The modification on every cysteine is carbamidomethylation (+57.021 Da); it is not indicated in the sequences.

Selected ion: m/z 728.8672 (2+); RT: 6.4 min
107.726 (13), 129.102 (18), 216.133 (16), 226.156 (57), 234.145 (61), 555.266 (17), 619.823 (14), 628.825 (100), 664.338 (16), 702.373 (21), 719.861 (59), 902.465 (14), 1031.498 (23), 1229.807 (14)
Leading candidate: EAPKEAEGPAKDSK (90%)
Modified residues: none | Mass error: -0.5 ppm | Explained intensity: 94% | Bond coverage: 6 of 13 | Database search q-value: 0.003 | Measured neutral mass: 1455.720 Da
Peak annotations:
* 129.102 = y1-H2O+
* 216.133 = y2-H2O+
* 226.156 = int(PK)
* 234.145 = y2+
* 555.266 = b5+
* 619.823 = y12-H2O++
* 628.825 = y12++
* 664.338 = y13++
* 702.373 = y7+
* 719.861 = parent-H2O++
* 902.465 = y9+
* 1031.498 = y10+

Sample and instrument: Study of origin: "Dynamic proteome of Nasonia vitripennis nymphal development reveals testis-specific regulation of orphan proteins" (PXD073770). Sample organism: Nasonia vitripennis. The digest was prepared with trypsin. Instrument of acquisition: Q Exactive HF.